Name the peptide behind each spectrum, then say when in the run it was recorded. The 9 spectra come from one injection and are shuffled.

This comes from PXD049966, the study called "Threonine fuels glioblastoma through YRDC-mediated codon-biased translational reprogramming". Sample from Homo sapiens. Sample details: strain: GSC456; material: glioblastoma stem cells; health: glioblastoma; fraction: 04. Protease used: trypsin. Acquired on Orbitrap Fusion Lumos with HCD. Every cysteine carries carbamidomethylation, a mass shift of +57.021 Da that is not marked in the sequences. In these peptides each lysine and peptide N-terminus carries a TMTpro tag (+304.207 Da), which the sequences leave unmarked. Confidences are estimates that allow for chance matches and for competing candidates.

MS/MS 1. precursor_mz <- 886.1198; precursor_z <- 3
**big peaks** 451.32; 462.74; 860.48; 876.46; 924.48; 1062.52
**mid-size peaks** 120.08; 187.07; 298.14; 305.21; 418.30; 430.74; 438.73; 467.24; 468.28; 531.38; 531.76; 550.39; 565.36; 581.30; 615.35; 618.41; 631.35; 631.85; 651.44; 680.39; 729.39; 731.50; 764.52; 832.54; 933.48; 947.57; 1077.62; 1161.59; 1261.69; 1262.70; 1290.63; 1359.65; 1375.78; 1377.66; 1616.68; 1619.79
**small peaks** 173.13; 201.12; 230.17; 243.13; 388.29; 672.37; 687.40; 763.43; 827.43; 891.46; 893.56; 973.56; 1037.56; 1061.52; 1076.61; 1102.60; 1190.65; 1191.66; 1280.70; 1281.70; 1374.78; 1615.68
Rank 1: YFGGFGEVESIELPM(ox)DNK (0.99)
Peak annotations: 1062.52 is b7; 860.48 is y5-CH4SO; 924.48 is y5; 451.32 is y1; 462.74 is y5 2+; 876.46 is b5; 1359.65 is b10-H2O; 1161.59 is b8; 729.39 is b4; 565.36 is y2; 933.48 is b6; 1290.63 is b9; 680.39 is y3; 430.74 is y5-CH4SO 2+; 187.07 is GE internal; 1619.79 is b12; 468.28 is b1; 1377.66 is b10; 615.35 is b2; 305.21 is whole tag; 120.08 is Imm-F; 1037.56 is y6; 201.12 is SI internal; 672.37 is b3; 827.43 is y4; 1102.60 is y7-CH4SO; 973.56 is y6-CH4SO; 763.43 is y4-CH4SO; 243.13 is IE internal; 173.13 is SI-CO internal
Recorded at 121.2 min

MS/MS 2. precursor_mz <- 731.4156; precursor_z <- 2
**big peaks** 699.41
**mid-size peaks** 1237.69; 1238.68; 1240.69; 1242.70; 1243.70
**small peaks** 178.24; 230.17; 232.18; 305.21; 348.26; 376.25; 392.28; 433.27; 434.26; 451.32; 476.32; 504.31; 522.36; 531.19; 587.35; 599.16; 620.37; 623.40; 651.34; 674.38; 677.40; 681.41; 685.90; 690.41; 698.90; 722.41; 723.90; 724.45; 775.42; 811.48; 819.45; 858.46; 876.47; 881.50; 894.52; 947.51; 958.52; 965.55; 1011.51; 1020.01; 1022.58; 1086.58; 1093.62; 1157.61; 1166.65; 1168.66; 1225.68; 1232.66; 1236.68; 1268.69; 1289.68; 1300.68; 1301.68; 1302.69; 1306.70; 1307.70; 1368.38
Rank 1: AGAM(ox)STTAK (0.99)
Peak annotations: 699.41 is parent-CH4SO 2+; 376.25 is b1; 451.32 is y1; 504.31 is b3; 305.21 is whole tag; 522.36 is y2; 1022.58 is y8-CH4SO; 623.40 is y3; 724.45 is y4; 894.52 is y6-CH4SO; 811.48 is y5; 1086.58 is y8; 476.32 is a3; 947.51 is b8-CH4SO; 433.27 is b2; 722.41 is parent-H2O 2+; 587.35 is b4-CH4SO; 1011.51 is b8; 876.47 is b7-CH4SO; 775.42 is b6-CH4SO; 348.26 is a1; 965.55 is y7-CH4SO; 651.34 is b4; 674.38 is b5-CH4SO; 958.52 is y6
Recorded at 33.5 min

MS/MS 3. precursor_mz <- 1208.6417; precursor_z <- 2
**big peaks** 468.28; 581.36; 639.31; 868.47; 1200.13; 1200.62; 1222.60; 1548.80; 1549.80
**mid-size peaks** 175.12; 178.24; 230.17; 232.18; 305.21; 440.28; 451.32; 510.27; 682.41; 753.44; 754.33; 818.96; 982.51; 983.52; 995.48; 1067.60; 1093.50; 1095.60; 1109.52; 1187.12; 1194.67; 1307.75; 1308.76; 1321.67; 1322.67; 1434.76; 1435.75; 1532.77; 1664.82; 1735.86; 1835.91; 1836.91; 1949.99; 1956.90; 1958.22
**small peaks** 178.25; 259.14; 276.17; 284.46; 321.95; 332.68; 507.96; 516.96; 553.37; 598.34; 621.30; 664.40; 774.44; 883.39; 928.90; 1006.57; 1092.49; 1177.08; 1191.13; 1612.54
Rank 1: YLTADNLVLNLQDESFTR (0.99)
Peak annotations: 468.28 is b1; 1200.62 is parent-NH3 2+ 13C; 639.31 is y5; 1549.80 is y13 13C; 868.47 is b5; 581.36 is b2; 1222.60 is y10; 1200.13 is parent-NH3 2+; 1548.80 is y13; 1194.67 is b8; 1095.60 is b7; 510.27 is y4; 682.41 is b3; 983.52 is b6 13C; 305.21 is whole tag; 982.51 is b6; 1109.52 is y9; 440.28 is a1; 753.44 is b4; 995.48 is y8; 175.12 is y1; 1308.76 is b9 13C; 1321.67 is y11; 754.33 is y6; 1067.60 is a7; 1434.76 is y12; 1307.75 is b9; 1835.91 is y16; 1093.50 is y9-NH3 13C; 1092.49 is y9-NH3; 621.30 is y5-H2O; 553.37 is a2; 664.40 is b3-H2O; 259.14 is y2-NH3; 276.17 is y2
Recorded at 125.6 min

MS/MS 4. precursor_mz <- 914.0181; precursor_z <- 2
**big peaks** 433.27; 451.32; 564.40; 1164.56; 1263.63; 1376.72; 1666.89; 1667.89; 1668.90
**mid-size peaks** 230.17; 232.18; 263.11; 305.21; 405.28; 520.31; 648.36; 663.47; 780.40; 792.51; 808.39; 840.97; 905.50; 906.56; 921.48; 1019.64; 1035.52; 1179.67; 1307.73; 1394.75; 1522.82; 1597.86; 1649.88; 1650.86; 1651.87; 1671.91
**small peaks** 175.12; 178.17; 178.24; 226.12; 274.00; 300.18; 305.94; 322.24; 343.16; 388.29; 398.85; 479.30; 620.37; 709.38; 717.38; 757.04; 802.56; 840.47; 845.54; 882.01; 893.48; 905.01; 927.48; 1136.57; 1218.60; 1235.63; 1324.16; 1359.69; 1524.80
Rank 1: QSQCLNEVLK (0.99)
Peak annotations: 451.32 is y1; 1164.56 is b7; 1263.63 is b8; 433.27 is b1; 564.40 is y2; 1376.72 is b9; 906.56 is y5; 305.21 is whole tag; 905.50 is parent-NH3 2+; 808.39 is b4; 1035.52 is b6; 1394.75 is y9; 921.48 is b5; 663.47 is y3; 648.36 is b3; 780.40 is a4; 520.31 is b2; 792.51 is y4; 1019.64 is y6; 1179.67 is y7; 1307.73 is y8; 405.28 is a1; 620.37 is a3; 905.01 is parent-H2O 2+; 893.48 is a5; 1136.57 is a7; 1359.69 is b9-NH3; 343.16 is NEV internal
Recorded at 72.2 min

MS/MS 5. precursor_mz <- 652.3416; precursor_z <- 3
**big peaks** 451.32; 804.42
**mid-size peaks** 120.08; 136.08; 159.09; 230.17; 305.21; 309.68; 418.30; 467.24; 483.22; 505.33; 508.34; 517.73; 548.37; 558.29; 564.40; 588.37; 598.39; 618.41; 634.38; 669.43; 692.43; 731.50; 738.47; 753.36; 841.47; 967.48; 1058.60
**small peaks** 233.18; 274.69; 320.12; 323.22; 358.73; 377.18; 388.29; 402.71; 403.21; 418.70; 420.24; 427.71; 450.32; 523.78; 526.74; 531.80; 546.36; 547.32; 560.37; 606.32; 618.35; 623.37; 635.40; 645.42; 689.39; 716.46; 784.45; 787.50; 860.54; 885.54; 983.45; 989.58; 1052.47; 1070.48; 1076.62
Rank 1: NQAADYFGDAFK (0.99)
Peak annotations: 451.32 is y1; 804.42 is b5; 120.08 is Imm-F; 598.39 is y2; 136.08 is Imm-Y; 967.48 is b6; 841.47 is y5; 305.21 is whole tag; 669.43 is y3; 547.32 is b2; 320.12 is FGD internal; 618.35 is b3; 689.39 is b4; 784.45 is y4
Recorded at 95.4 min

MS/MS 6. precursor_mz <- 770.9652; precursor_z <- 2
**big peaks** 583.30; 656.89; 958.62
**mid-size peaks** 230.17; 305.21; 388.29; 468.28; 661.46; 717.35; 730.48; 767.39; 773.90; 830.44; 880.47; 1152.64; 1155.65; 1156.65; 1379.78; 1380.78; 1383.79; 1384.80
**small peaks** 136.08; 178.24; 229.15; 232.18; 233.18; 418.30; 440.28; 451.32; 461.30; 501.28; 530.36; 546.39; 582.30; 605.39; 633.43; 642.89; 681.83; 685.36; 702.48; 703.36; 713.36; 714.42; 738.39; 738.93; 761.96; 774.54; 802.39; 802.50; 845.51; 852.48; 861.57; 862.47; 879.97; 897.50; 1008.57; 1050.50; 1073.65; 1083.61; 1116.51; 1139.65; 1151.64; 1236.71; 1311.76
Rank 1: YDPSLKPL (0.99)
Peak annotations: 583.30 is b2; 656.89 is b6 2+; 958.62 is y6; 730.48 is PSLK internal; 880.47 is b5; 468.28 is b1; 305.21 is whole tag; 661.46 is y3; 767.39 is b4; 1073.65 is y7; 440.28 is a1; 852.48 is a5; 761.96 is parent-H2O 2+; 774.54 is y4; 229.15 is y2; 530.36 is KP internal; 862.47 is b5-H2O; 546.39 is LK internal; 861.57 is y5; 136.08 is Imm-Y; 633.43 is SLK internal
Recorded at 86.4 min

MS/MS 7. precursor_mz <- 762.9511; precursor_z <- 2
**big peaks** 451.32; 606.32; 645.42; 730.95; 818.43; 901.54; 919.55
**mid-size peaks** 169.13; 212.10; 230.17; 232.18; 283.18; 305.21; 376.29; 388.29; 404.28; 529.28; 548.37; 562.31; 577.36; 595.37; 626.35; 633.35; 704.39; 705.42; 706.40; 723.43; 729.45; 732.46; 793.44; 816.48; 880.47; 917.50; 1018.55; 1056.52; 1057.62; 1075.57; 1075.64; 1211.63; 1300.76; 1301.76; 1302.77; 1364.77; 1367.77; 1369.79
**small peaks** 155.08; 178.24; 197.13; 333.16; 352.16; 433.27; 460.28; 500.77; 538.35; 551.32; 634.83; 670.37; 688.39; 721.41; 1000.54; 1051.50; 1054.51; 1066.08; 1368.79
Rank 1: VM(ox)LESPPK (0.99)
Peak annotations: 730.95 is parent-CH4SO 2+; 645.42 is y3; 451.32 is y1; 732.46 is y4; 404.28 is b1; 305.21 is whole tag; 729.45 is b4-CH4SO; 816.48 is b5-CH4SO; 880.47 is b5; 376.29 is a1; 1057.62 is y7-CH4SO; 548.37 is y2; 793.44 is b4; 551.32 is b2
Recorded at 66.7 min

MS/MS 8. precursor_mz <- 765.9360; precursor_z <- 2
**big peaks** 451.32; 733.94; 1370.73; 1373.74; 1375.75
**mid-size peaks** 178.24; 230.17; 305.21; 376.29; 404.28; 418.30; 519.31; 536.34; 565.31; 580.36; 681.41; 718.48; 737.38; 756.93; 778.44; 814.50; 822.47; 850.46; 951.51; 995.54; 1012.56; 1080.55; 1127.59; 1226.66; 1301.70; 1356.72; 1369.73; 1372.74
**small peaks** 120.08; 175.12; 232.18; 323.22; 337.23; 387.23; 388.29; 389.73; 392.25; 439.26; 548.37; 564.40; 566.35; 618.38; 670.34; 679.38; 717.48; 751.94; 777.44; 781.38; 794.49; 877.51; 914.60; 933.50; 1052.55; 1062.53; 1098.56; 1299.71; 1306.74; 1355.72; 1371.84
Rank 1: VDW(diox)LTEK (0.90)
Peak annotations: 451.32 is y1; 404.28 is b1; 519.31 is b2; 305.21 is whole tag; 681.41 is y3; 1127.59 is y6; 1012.56 is y5; 1080.55 is b6; 580.36 is y2; 850.46 is b4; 951.51 is b5; 995.54 is y5-NH3; 756.93 is parent-H2O 2+; 737.38 is b3; 376.29 is a1; 822.47 is a4; 1062.53 is b6-H2O; 794.49 is y4; 933.50 is b5-H2O; 1052.55 is a6
Recorded at 83.7 min

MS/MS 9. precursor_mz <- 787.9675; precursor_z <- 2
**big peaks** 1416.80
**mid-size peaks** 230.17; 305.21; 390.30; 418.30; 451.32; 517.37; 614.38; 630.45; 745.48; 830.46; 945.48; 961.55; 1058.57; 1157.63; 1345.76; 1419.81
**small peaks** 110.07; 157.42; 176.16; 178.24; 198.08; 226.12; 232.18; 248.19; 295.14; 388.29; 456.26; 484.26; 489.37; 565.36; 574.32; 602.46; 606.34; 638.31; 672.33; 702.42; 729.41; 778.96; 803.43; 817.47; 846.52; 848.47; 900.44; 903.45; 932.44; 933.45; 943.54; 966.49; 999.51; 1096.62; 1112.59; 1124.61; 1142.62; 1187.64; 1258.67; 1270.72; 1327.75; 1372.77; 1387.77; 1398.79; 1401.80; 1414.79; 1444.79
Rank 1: LVLDTDYK (0.99)
Peak annotations: 418.30 is b1; 614.38 is y2; 961.55 is b6; 745.48 is b4; 830.46 is y4; 517.37 is b2; 1058.57 is y6; 451.32 is y1; 1157.63 is y7; 945.48 is y5; 305.21 is whole tag; 630.45 is b3; 390.30 is a1; 1124.61 is b7; 729.41 is y3; 778.96 is parent-H2O 2+; 846.52 is b5; 489.37 is a2; 1096.62 is a7; 602.46 is a3; 943.54 is b6-H2O
Recorded at 88.7 min